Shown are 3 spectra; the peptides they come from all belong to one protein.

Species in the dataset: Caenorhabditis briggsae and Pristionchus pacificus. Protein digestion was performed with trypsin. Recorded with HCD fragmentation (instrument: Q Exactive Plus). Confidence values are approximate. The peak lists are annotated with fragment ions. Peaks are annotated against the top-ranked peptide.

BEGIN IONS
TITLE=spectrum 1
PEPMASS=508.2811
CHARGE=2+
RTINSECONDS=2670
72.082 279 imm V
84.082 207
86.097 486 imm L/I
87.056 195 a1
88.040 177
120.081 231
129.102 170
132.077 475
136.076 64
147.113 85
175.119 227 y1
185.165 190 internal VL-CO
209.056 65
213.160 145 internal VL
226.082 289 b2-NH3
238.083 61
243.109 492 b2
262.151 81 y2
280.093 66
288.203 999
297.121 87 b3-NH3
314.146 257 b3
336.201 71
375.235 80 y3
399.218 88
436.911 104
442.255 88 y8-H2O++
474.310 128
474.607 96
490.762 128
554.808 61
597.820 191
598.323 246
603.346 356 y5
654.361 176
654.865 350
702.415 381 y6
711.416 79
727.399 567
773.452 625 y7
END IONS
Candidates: {"NQAVEVLSR": "near certain, 99%"}

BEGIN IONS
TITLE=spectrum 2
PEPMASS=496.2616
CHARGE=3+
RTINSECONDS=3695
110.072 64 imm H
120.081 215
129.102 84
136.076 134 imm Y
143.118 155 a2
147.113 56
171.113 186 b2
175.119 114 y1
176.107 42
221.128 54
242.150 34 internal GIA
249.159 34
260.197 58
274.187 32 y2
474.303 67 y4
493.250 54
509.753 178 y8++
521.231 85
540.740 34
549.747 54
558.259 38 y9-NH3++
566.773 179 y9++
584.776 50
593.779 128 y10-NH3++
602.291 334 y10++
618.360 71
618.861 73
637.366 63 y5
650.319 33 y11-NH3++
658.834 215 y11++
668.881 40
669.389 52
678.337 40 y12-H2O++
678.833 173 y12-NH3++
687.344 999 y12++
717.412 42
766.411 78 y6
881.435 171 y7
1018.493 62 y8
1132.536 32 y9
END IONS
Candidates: {"IGIANHDEYSLVR": "near certain, 99%"}

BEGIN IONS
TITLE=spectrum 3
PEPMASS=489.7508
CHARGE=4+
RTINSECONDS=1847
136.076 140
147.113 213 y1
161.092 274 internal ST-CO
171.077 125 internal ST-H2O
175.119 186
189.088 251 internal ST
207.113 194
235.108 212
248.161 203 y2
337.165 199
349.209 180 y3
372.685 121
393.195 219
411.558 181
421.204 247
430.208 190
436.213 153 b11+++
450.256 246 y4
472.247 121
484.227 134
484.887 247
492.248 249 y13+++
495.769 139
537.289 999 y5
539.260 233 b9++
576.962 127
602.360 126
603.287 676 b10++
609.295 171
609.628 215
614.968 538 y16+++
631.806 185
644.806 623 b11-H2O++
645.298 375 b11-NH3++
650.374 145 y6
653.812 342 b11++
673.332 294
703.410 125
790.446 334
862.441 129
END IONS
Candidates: {"LDRPDQSHQQTLSTTTK": "near certain, 99%"}

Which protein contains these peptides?
FERM domain containing protein (WBGene00099205, A0A2A6BVE8, Pristionchus pacificus).